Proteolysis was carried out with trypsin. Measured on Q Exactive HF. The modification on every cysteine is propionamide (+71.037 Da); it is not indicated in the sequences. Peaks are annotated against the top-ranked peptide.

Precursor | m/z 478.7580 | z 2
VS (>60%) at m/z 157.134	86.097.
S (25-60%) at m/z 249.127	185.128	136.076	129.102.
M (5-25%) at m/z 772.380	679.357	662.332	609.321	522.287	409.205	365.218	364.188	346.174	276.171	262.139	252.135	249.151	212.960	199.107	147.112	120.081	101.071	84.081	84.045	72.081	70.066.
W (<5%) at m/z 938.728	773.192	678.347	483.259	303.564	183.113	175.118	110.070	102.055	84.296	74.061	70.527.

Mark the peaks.
  262.139 y2 +KD
  409.205 y3 +F
  522.287 y4 +L
  609.321 y5 +S
  772.380 y6 +Y
  185.128 b2 +AI
  157.134 a2
  276.171 FK internal
  84.081 imm(K-NH3)
  86.097 imm(L/I)
  120.081 imm(F)
  136.076 imm(Y)

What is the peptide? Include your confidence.
* AIYSLFKD - high

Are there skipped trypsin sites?
1 left uncut: after K7.

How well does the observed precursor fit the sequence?
Against the calculated m/z of 478.7580, the error is 0.0 ppm.

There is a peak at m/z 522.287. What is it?
The peak at m/z 522.287 comes from y4, that is, the last 4 residues (LFKD), charge 1+.